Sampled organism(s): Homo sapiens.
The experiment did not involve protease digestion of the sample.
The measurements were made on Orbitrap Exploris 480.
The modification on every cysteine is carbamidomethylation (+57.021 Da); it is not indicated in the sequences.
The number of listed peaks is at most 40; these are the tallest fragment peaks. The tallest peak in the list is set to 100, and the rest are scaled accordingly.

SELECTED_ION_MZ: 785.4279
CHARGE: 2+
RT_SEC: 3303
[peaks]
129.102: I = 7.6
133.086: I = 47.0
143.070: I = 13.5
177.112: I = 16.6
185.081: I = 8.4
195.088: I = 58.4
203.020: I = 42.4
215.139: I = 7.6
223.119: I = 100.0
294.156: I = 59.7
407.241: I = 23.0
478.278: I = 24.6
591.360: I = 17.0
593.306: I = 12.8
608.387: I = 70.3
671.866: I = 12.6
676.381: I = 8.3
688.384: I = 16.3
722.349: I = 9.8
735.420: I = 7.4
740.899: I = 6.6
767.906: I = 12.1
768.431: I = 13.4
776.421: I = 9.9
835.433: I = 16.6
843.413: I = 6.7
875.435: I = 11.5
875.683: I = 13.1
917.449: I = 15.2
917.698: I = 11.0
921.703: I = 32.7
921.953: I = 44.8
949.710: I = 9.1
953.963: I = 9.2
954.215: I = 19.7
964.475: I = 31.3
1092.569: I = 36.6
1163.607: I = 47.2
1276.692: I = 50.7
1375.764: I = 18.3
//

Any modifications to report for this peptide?
None to report.

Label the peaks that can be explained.
y5 at 593.306; y6 +E at 722.349; y7 +L at 835.433; y8 +E at 964.475; y9 +K at 1092.569; y10 +A at 1163.607; y11 +L at 1276.692; y12 +V at 1375.764; y12^2 at 688.384; b2 +GH at 195.088; b3 +V at 294.156; b4 +L at 407.241; b5 +A at 478.278; b7 +KE at 735.420; b12^2 at 676.381; b13^2 +E at 740.899; precursor-18^2 at 776.421

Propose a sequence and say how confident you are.
GHVLAKELEAFREA
Match confidence: 99%

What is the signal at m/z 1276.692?
m/z 1276.692 is identified as y11, representing the last 11 residues (LAKELEAFREA), charge 1+.

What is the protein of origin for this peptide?
Insulin-like growth factor 2 (IGF2, P01344), residues 139 to 152.

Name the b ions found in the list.
b2, b3, b4, b5, b7, b12 and b13.

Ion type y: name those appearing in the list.
y5, y6, y7, y8, y9, y10, y11 and y12.